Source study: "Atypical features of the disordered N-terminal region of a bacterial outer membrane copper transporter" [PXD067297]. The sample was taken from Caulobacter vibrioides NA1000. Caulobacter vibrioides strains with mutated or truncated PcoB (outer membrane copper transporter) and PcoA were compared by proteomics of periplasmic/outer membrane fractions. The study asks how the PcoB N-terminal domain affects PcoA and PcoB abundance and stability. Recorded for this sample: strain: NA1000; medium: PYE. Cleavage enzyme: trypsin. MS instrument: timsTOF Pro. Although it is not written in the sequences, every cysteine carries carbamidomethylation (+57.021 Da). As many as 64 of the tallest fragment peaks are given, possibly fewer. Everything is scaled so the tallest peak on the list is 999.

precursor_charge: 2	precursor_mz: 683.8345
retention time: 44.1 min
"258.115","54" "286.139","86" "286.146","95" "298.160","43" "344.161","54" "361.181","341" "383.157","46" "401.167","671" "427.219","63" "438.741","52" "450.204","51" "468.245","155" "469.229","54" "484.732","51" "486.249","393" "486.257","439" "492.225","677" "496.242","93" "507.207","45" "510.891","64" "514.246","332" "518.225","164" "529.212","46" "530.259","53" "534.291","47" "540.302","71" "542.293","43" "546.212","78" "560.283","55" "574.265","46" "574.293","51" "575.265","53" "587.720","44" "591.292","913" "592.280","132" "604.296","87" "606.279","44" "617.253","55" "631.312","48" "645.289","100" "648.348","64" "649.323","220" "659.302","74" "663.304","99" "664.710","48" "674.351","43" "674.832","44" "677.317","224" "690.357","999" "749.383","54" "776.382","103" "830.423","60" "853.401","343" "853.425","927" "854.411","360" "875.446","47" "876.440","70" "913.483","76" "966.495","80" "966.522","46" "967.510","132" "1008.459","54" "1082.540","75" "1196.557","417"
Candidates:
  GLDDIYVVMGER 0.99
Elemental formula: C59H95N15O20S
Calculated monoisotopic mass: 1365.6599 Da
Matched intensity: 64%
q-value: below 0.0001
Taxon: Caulobacter vibrioides
What each peak is: 690.36 [y6], 853.43 [y7], 591.29 [y5], 492.23 [y4], 401.17 [b4], 486.26 [a5], 1196.56 [y10], 361.18 [y3], 514.25 [b5], 677.32 [b6], 776.38 [b7], 286.15 [y2-H2O], 496.24 [b5-H2O], 286.14 [b3], 966.50 [y8], 659.30 [b6-H2O], 427.22 [y7(2+)], 344.16 [y3-NH3], 875.45 [b8], 383.16 [b4-H2O], 574.27 [y5-NH3], 507.21 [internal DDIY], 674.83 [parent-H2O(2+)]